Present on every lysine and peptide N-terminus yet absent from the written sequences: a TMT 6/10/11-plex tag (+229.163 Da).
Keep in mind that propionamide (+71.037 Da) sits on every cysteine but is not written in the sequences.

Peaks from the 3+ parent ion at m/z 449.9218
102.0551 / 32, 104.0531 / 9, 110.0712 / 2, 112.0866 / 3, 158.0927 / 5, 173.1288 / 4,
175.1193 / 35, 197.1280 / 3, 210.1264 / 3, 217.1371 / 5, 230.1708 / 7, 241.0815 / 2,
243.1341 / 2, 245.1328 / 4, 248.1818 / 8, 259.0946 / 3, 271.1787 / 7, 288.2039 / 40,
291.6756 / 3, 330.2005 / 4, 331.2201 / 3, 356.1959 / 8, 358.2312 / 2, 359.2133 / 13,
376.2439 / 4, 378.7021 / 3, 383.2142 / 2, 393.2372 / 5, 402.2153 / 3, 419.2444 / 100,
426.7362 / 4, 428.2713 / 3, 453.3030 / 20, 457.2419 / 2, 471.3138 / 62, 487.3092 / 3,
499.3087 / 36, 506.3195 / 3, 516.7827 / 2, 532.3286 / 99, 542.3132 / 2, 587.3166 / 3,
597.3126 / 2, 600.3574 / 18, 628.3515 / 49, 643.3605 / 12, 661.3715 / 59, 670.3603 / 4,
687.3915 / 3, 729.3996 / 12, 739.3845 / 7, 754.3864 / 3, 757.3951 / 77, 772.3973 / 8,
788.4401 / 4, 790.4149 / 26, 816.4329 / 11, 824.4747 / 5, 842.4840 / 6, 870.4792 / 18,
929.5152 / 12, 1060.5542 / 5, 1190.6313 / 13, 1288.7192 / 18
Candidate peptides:
1. QELESLFPR (confidence 80%)
Peak labels:
immonium E 102.0551
immonium R-NH3 112.0866
y1-NH3+ 158.0927
y1+ 175.1193
y3++ 210.1264
intact tag 230.1708
b1+ 358.2312
y3-NH3+ 402.2153
y3+ 419.2444
y4+ 532.3286
b3+ 600.3574
b4+ 729.3996
a5+ 788.4401
b5+ 816.4329
b6+ 929.5152

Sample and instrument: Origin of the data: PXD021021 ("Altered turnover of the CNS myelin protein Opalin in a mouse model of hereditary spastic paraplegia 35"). Species of origin: Mus musculus. Sample conditions: material: brain myelin; mixed conditions: wild type and FA2H knockout at 6, 13 and 17 months. Protease: trypsin. Acquisition was done on LTQ Orbitrap Velos. The software merged each recognised isotope cluster into one peak at charge 1.